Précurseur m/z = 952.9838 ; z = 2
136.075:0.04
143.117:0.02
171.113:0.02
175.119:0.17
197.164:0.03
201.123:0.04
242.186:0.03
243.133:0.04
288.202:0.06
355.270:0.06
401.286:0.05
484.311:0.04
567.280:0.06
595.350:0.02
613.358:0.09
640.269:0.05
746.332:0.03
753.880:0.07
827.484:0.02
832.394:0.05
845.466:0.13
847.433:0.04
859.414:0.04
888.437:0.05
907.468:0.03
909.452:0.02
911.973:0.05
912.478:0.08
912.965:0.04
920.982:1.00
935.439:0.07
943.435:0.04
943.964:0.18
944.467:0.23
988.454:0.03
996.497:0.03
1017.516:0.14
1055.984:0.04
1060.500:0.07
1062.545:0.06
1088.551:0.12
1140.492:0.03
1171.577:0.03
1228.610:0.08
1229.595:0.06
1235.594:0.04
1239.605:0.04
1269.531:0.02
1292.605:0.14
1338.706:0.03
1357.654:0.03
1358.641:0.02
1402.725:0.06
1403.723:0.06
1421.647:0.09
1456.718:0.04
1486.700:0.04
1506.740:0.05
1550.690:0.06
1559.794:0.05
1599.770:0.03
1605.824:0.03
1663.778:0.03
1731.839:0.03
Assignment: KLLEEGM[+15.9949]AGDNC[+57.0215]GLLLR
ID confidence: 99%
Modifications: oxidation on M7 and carbamidomethylation on C12
Elemental formula: C79H137N23O27S2
Precursor error: +1.8 ppm
Matched intensity: 68%
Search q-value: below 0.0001
Precursor neutral mass: 1903.953 Da
Marked peaks:
136.075:0.04 [unknown]
143.117:0.02 [int(GL-CO)]
171.113:0.02 [int(GL)]
175.119:0.17 [y1]
197.164:0.03 [unknown]
201.123:0.04 [unknown]
242.186:0.03 [b2]
243.133:0.04 [int(LE)]
288.202:0.06 [y2]
355.270:0.06 [b3]
401.286:0.05 [y3]
484.311:0.04 [b4]
567.280:0.06 [unknown]
595.350:0.02 [b5-H2O]
613.358:0.09 [b5]
640.269:0.05 [unknown]
746.332:0.03 [unknown]
753.880:0.07 [unknown]
827.484:0.02 [unknown]
832.394:0.05 [y15++]
845.466:0.13 [y7]
847.433:0.04 [unknown]
859.414:0.04 [unknown]
888.437:0.05 [unknown]
907.468:0.03 [unknown]
909.452:0.02 [unknown]
911.973:0.05 [unknown]
912.478:0.08 [unknown]
912.965:0.04 [unknown]
920.982:1.00 [parent-CH4SO++]
935.439:0.07 [unknown]
943.435:0.04 [unknown]
943.964:0.18 [parent-H2O++]
944.467:0.23 [parent-NH3++]
988.454:0.03 [unknown]
996.497:0.03 [b10-CH4SO]
1017.516:0.14 [y9]
1055.984:0.04 [unknown]
1060.500:0.07 [b10]
1062.545:0.06 [unknown]
1088.551:0.12 [y10]
1140.492:0.03 [unknown]
1171.577:0.03 [unknown]
1228.610:0.08 [y12-CH4SO]
1229.595:0.06 [unknown]
1235.594:0.04 [y11]
1239.605:0.04 [unknown]
1269.531:0.02 [unknown]
1292.605:0.14 [y12]
1338.706:0.03 [unknown]
1357.654:0.03 [y13-CH4SO]
1358.641:0.02 [unknown]
1402.725:0.06 [unknown]
1403.723:0.06 [unknown]
1421.647:0.09 [y13]
1456.718:0.04 [unknown]
1486.700:0.04 [y14-CH4SO]
1506.740:0.05 [unknown]
1550.690:0.06 [y14]
1559.794:0.05 [unknown]
1599.770:0.03 [y15-CH4SO]
1605.824:0.03 [unknown]
1663.778:0.03 [y15]
1731.839:0.03 [unknown]

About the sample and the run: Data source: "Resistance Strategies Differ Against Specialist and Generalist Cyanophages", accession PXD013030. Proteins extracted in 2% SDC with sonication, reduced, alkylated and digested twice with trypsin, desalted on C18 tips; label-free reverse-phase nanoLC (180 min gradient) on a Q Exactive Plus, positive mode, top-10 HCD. Recorded for this sample: organism: Synechococcus; treatment: cyanophage infection. The protein sample was treated with trypsin for digestion. Fragmentation = HCD.